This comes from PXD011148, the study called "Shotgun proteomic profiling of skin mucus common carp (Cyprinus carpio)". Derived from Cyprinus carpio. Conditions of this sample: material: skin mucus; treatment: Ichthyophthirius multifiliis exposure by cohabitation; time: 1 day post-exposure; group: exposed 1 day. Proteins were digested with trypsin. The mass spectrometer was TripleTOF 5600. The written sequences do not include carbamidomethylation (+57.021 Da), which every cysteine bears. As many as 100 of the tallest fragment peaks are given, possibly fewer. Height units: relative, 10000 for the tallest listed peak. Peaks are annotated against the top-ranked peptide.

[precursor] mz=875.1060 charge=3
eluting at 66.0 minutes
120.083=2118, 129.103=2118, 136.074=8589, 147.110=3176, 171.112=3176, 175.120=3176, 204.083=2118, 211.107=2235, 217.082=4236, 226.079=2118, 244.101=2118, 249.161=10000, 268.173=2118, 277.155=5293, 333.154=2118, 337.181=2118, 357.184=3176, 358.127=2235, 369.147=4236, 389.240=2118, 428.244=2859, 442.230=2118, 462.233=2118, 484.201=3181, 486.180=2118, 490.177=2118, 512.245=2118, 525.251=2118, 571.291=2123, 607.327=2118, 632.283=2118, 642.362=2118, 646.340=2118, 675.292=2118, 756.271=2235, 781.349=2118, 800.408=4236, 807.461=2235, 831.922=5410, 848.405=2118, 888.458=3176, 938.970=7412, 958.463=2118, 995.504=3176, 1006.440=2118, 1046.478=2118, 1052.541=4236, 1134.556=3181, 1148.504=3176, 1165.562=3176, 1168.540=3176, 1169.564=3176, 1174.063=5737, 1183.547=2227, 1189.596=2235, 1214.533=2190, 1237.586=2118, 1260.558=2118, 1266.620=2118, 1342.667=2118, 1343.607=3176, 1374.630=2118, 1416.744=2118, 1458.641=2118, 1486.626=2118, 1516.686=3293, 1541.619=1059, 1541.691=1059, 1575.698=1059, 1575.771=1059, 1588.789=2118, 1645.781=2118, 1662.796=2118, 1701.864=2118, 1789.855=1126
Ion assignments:
* 147.110 = y1 +K
* 1575.771 = y14
* 1662.796 = y15 +S
* 831.922 = y15²⁺
* 888.458 = y16²⁺ +I
* 938.970 = y17²⁺ +T
* 995.504 = y18²⁺ +L
* 1052.541 = y19²⁺ +N
* 1174.063 = y21²⁺ +NE
* 277.155 = b2 +YI
* 848.405 = b7
* 129.103 = y1-H2O
* 1342.667 = y12-NH3
* 1645.781 = y15-NH3
* 1165.562 = y21-NH3²⁺
* 249.161 = a2
* 136.074 = Imm-Y
Peptide candidates: {"YINENLTISTDDLGRECLINAAK": "very likely"}
Elemental formula: C111H183N31O40S
Calculated monoisotopic mass: 2622.2959 Da
Explained intensity: 34%
Bonds covered: 8 of 22
Species: Cyprinus carpio
Stretches of unproven order: Y1-I2, N3-E4, T10-A22